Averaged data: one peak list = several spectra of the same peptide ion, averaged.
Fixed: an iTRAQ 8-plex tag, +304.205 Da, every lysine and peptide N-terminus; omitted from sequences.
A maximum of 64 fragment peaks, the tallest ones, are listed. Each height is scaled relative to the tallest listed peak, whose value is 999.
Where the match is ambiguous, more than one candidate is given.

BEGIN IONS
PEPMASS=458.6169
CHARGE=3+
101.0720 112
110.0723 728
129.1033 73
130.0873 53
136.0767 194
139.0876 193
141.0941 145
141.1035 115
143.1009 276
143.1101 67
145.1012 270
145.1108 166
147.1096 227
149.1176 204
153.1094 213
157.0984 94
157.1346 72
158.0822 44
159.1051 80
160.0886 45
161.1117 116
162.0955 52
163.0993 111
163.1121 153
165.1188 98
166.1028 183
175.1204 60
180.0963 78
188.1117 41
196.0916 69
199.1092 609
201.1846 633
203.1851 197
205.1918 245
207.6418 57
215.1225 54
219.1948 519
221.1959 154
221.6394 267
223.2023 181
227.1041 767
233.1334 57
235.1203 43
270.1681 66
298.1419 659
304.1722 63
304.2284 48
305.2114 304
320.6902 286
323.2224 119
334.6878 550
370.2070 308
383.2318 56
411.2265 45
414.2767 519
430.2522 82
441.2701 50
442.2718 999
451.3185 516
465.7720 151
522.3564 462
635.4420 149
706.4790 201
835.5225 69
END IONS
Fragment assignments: [(451.32, "y1"), (522.36, "y2"), (635.44, "y3"), (706.48, "y4"), (835.52, "y5"), (442.27, "b1"), (221.64, "b1^2"), (270.17, "b2^2"), (334.69, "b3^2"), (370.21, "b4^2"), (414.28, "a1"), (298.14, "internal PEA"), (411.23, "internal PEAL"), (110.07, "imm(H)"), (305.21, "whole tag")]
Best match: HPEALAK (prob. 99%)
PTMs: only the fixed ones
Molecular formula: C48[13C]14H104N16[15N]2O16
Calculated monoisotopic mass: 1372.8288 Da
Cleavages seen: 6 of 6
Taxon: Escherichia coli
Residues the ladder does not order: none

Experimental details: Material from Escherichia coli was analysed. These are HCD spectra.